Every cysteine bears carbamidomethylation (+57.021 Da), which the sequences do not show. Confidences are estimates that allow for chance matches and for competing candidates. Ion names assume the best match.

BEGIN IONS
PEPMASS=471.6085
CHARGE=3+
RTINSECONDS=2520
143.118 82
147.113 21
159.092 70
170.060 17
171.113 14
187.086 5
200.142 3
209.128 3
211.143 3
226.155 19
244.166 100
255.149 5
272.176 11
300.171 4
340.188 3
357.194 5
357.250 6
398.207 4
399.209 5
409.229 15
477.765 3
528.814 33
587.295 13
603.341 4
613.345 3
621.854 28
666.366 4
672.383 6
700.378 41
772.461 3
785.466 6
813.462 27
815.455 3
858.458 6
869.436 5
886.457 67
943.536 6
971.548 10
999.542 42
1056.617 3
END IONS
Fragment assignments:
| m/z | ion |
|---|---|
| 147.113 | y1+ |
| 244.166 | y2+ |
| 357.250 | y3+ |
| 943.536 | y8+ |
| 1056.617 | y9+ |
| 528.814 | y9++ |
| 621.854 | y10++ |
| 171.113 | b2+ |
| 357.194 | b3+ |
| 226.155 | y2-H2O+ |
| 613.345 | y10-NH3++ |
| 143.118 | a2+ |
| 211.143 | internal IP |
| 272.176 | internal LW-CO |
| 300.171 | internal LW |
| 340.188 | internal PEI |
| 603.341 | internal WLFR |
| 159.092 | Imm-W |
ID: GLWLFRGPEIPK 99%
Modified residues: none
Calculated monoisotopic mass: 1411.7976 Da
Error: +4.3 ppm
Intensity explained: 59%
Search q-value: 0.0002
Residues the ladder does not order: G1-L2, F5-E9

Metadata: The sample originates from Arabidopsis thaliana. The sample: strain: Columbia-0; material: germinating seeds; genotype: wild type; extract: total protein, chloroform/methanol precipitation, tryptic digest. Digestion was done with trypsin. Instrument: Q Exactive HF, HCD.